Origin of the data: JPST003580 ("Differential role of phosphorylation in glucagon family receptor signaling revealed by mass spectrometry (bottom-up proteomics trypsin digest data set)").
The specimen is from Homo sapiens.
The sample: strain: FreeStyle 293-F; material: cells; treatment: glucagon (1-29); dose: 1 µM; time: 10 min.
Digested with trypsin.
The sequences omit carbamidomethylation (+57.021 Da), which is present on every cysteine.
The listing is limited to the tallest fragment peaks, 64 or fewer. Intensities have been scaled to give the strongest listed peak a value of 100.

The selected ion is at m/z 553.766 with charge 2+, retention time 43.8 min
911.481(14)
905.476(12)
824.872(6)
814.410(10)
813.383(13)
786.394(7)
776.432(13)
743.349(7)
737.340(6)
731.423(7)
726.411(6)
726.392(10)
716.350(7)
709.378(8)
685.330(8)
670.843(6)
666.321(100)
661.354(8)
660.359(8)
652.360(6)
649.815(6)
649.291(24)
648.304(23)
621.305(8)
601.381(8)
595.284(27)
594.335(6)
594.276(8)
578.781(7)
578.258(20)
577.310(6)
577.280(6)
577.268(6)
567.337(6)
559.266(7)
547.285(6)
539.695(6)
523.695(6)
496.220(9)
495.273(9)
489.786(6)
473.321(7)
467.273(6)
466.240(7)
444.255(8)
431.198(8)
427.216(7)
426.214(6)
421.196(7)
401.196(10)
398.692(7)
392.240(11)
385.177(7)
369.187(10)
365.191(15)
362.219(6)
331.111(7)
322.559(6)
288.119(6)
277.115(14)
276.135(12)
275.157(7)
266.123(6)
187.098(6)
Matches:
1. QHVTEAFQF (99%)
Intensity explained: 42% | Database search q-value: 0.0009 | Precursor neutral mass: 1105.517 Da | Peptide ends: one end was not made by the enzyme | Stretches of unproven order: Q1-H2, Q8-F9
Peak assignments:
| m/z | ion |
|---|---|
| 266.123 | b2 |
| 365.191 | b3 |
| 466.240 | b4 |
| 595.284 | b5 |
| 666.321 | b6 |
| 813.383 | b7 |
| 276.135 | y2-H2O |
| 277.115 | y2-NH3 |
| 577.268 | b5-H2O |
| 578.258 | b5-NH3 |
| 648.304 | b6-H2O |
| 649.291 | b6-NH3 |
| 398.692 | b7-NH3^2 |